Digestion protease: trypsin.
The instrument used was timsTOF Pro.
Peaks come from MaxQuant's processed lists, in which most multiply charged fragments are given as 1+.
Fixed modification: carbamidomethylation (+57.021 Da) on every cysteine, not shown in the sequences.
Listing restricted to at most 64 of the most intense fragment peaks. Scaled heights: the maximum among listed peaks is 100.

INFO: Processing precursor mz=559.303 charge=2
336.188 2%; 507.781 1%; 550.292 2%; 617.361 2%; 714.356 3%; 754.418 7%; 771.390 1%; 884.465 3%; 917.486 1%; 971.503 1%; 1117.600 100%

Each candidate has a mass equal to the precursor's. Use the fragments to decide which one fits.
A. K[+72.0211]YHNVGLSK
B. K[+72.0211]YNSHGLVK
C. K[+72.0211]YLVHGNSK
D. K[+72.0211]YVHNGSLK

A, which is K[+72.0211]YHNVGLSK. b and y ions matched: 7 for A, 3 for B, 4 for C and 5 for D.

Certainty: very likely
Interpreted peaks: precursor (1117.600) | y7 (754.418) | b7 (884.465) | b5 (714.356) | a2 (336.188) | precursor-H2O++ (550.292) | y6 (617.361) | b8 (971.503) | y8 (917.486) | b6 (771.390)